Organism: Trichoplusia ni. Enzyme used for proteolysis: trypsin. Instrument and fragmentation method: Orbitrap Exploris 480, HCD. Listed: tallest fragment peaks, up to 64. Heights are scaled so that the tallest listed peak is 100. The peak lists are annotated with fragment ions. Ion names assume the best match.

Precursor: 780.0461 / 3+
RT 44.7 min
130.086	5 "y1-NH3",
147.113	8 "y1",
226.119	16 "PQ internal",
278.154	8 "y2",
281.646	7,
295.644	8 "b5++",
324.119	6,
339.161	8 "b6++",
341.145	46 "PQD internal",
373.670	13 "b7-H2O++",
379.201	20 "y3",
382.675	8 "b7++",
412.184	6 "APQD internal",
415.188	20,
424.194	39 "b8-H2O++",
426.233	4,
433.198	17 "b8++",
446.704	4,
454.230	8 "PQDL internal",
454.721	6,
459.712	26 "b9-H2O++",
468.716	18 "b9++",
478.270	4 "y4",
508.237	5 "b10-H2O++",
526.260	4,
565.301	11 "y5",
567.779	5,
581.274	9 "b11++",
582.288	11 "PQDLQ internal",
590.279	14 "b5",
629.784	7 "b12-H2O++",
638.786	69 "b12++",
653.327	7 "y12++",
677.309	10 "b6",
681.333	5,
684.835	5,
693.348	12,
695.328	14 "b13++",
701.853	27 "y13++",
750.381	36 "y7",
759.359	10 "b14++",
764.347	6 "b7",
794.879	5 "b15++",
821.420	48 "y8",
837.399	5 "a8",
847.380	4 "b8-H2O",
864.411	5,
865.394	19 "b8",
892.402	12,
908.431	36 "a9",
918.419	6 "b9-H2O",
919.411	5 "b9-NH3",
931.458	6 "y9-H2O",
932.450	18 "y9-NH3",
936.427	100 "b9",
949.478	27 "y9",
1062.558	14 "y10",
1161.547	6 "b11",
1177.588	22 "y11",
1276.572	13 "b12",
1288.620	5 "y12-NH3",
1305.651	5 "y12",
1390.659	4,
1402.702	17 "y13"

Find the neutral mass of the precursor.
It is 2337.116 Da, since (m/z − 1.00728) × 3 gives that value.

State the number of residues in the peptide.
The peptide is 22 residues long.

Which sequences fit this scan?
[Gln->pyro-Glu]-QQRGHSSTAPQDLQAGQSVTMK, probability 0.99